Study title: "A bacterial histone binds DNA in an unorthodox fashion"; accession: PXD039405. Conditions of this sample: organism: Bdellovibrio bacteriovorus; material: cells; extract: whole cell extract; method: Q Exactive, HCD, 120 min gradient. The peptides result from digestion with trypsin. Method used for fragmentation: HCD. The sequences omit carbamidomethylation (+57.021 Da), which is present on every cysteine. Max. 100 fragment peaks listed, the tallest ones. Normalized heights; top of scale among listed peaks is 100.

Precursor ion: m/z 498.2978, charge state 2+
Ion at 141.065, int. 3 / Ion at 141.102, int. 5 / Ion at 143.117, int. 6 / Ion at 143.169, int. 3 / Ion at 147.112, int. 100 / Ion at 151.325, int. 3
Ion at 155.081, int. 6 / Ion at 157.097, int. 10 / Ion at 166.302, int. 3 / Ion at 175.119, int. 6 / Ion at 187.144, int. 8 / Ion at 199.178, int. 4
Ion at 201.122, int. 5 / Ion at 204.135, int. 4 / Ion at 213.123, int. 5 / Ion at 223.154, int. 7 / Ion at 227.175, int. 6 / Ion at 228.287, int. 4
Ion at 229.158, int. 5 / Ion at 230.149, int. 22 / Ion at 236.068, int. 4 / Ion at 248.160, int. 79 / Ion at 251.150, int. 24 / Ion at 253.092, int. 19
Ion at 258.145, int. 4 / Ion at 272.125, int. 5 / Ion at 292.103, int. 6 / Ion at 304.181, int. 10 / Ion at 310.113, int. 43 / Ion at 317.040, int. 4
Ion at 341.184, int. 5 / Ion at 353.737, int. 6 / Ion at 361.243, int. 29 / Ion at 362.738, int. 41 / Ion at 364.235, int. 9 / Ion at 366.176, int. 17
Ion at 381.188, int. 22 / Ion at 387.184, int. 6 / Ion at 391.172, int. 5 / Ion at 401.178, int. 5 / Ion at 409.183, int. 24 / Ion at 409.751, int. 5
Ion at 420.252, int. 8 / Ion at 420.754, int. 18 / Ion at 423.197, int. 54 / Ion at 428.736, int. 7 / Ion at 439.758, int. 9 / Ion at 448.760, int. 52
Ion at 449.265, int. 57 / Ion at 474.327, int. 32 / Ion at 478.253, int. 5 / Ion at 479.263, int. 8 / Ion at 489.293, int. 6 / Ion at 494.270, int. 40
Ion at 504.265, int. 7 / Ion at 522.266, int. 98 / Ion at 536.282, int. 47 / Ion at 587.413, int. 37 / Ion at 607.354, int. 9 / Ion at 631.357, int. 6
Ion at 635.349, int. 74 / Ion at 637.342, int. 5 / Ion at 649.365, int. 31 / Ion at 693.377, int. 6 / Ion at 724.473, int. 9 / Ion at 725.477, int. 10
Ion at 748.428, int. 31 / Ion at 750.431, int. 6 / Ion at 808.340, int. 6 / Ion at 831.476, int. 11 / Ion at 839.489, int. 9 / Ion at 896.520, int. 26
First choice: VGDHLILTK - 99%
Modified residues: none
Monoisotopic mass: 994.5811 Da
Error: -0.1 ppm
Bond coverage: 8 of 8
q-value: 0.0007
Protein: Selenide, water dikinase (selD, Q6MK42)
Protein's organism: Bdellovibrio bacteriovorus
Order not fixed by the main ion series: none
Interpreted peaks: 147.112 (y(1)), 522.266 (b(5)), 248.160 (y(2)), 635.349 (b(6)), 449.265 (y(8)++ 13C), 423.197 (int GDHL), 448.760 (y(8)++), 310.113 (int GDH), 362.738 (y(6)++), 494.270 (a(5)), 587.413 (y(5)), 474.327 (y(4)), 748.428 (b(7)), 361.243 (y(3)), 896.520 (y(8)), 251.150 (int HL), 409.183 (b(4)), 381.188 (a(4)), 230.149 (y(2)-H2O), 253.092 (int DH), 366.176 (int DHL), 831.476 (b(8)-H2O), 157.097 (b(2)), 364.235 (int HLI), 607.354 (a(6)), 724.473 (y(6)), 439.758 (y(8)-H2O++), 839.489 (y(7)), 420.252 (y(7)++), 479.263 (int DHLI), 223.154 (int HL-CO), 353.737 (y(6)-H2O++), 489.293 (prec-H2O++), 227.175 (int LI), 272.125 (b(3)), 391.172 (b(4)-H2O), 199.178 (int LI-CO)